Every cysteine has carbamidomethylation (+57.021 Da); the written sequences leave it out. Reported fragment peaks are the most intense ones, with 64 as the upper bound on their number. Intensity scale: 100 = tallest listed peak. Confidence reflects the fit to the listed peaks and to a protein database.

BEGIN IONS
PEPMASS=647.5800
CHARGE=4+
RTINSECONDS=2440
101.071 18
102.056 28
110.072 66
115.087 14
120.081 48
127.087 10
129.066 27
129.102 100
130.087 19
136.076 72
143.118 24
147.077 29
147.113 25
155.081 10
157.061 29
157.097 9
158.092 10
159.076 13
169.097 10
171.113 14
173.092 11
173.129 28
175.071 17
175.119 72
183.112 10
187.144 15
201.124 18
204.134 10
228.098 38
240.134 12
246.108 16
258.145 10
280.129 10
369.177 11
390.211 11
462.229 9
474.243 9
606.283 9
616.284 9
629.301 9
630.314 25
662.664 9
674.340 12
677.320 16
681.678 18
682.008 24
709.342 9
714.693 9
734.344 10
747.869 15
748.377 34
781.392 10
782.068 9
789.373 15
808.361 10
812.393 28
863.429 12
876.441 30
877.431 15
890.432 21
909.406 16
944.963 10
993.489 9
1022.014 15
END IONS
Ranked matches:
* SSAVTVGPHKEFAVTMRPTEASER, 0.99
Modifications: none | Formula: C110H179N33O37S | From protein: Docking protein 2 (DOK2, O60496) | Position in protein: 140-163 | Taxon: Homo sapiens
Explained peaks:
102.056 → Imm-E
110.072 → Imm-H
120.081 → Imm-F
127.087 → int GP-CO
129.102 → int VG-CO
143.118 → int AV-CO
147.077 → a2
155.081 → int GP
157.061 → b2-H2O
157.097 → int VG
158.092 → y1-NH3
159.076 → int SA
171.113 → int AV
173.129 → int VT-CO
175.071 → b2
175.119 → y1
183.112 → int VT-H2O
201.124 → int VT
228.098 → b3-H2O
240.134 → int KE-H2O
246.108 → b3
258.145 → int KE
462.229 → y4
474.243 → b10-NH3 2+
630.314 → y16 3+
662.664 → y17 3+
674.340 → y12 2+
681.678 → y18 3+
682.008 → y18 3+ 13C
714.693 → y19 3+
747.869 → y13 2+
748.377 → y20 3+
781.392 → y21 3+
789.373 → y7
812.393 → y14 2+
876.441 → y15 2+
944.963 → y16 2+
993.489 → y17 2+
1022.014 → y18 2+

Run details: The sample was taken from Homo sapiens. Recorded for this sample: material: peripheral blood mononuclear cells; treatment: inflammatory stimulation plus dexamethasone; extract: nuclear proteins; method: Q Exactive LC-MS/MS. Frag. method: HCD.